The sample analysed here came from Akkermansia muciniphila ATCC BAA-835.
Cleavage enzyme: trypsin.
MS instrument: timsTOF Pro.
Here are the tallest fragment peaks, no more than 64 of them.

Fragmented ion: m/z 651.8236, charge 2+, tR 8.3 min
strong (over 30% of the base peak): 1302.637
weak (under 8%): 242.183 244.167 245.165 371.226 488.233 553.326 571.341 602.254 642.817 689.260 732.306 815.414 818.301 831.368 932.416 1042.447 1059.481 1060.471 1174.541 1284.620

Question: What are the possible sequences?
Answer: KLETVEDEDPK
Confidence: almost certain, 99%
Runners-up: nothing close

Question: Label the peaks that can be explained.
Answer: y2 = 244.167, y4 = 488.233, y6 = 732.306, y7 = 831.368, y8 = 932.416, y10 = 1174.541, b2 = 242.183, b3 = 371.226, b5 = 571.341, b7 = 815.414, b9 = 1059.481, b5-H2O = 553.326, b9-NH3 = 1042.447, precursor-H2O 2+ = 642.817, precursor = 1302.637